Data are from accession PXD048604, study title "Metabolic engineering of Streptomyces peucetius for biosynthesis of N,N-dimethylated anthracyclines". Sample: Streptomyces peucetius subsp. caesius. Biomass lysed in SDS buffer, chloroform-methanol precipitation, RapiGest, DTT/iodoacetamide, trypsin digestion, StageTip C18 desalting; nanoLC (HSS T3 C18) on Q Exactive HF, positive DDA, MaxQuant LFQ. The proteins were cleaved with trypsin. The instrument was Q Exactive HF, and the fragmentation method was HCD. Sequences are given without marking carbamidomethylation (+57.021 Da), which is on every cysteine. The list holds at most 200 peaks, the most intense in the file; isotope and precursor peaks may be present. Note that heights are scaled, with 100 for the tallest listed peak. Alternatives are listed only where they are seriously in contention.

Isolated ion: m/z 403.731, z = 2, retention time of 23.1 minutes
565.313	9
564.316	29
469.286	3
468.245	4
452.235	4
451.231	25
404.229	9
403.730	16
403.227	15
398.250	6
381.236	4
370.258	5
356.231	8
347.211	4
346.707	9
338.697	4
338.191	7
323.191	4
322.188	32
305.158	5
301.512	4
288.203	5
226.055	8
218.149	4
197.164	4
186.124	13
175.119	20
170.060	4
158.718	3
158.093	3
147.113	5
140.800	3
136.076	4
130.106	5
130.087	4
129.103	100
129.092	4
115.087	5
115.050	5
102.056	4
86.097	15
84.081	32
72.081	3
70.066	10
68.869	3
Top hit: GGKIEFR (confidence 0.99)
Intensity explained: 50%
Backbone bonds with an ion: 5 of 6
Protein match: Large ribosomal subunit protein uL1 (rplA, A0ABY6I9X2)
Protein positions: 159-165
Measured neutral mass: 805.447 Da
Order taken from the database: none
Fragment ions: 175.119 = y1+ | 322.188 = y2+ | 451.231 = y3+ | 564.316 = y4+ | 346.707 = y5++ | 115.050 = b2+ | 356.231 = b4+ | 158.093 = y1-NH3+ | 305.158 = y2-NH3+ | 338.191 = y5-NH3++ | 468.245 = b5-NH3+ | 403.730 = p++ | 84.081 = imm(K-NH3) | 86.097 = imm(L/I) | 102.056 = imm(E) | 323.191 = y2+ iso1 | 347.211 = y5++ iso1 | 404.229 = p++ iso1 | 452.235 = y3+ iso1